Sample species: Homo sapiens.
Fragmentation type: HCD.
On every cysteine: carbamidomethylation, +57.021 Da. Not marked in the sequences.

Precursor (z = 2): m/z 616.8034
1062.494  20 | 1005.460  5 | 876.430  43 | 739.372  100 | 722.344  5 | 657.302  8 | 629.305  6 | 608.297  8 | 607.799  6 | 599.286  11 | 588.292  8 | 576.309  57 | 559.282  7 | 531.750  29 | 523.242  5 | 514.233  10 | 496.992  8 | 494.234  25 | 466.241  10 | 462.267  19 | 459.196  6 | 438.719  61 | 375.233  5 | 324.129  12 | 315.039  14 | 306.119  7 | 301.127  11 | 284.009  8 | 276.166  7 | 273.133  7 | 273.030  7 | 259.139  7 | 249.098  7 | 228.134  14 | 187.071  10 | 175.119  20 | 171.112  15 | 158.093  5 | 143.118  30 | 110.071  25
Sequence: GLGEHYNSVTR
Chance of being right: 99%
Lower-ranked matches: none
Modified residues: none
Formula: C52H81N17O18
Bond coverage: 10 of 10
Order taken from the database: none
Peak labels: imm(H) 110.07; a2 143.12; y1-NH3 158.09; b2 171.11; y1 175.12; int GE 187.07; b3 228.13; y2-NH3 259.14; int HY-CO 273.13; y2 276.17; int HY 301.13; int GEH-H2O 306.12; int GEH 324.13; y3 375.23; y7++ 438.72; y4 462.27; a5 466.24; b5 494.23; y9-NH3++ 523.24; y9++ 531.75; y5-NH3 559.28; y5 576.31; y10++ 588.29; precursor-H2O++ 607.80; precursor-H2O++ isotope 608.30; a6 629.31; b6 657.30; y6-NH3 722.34; y6 739.37; y7 876.43; y9 1062.49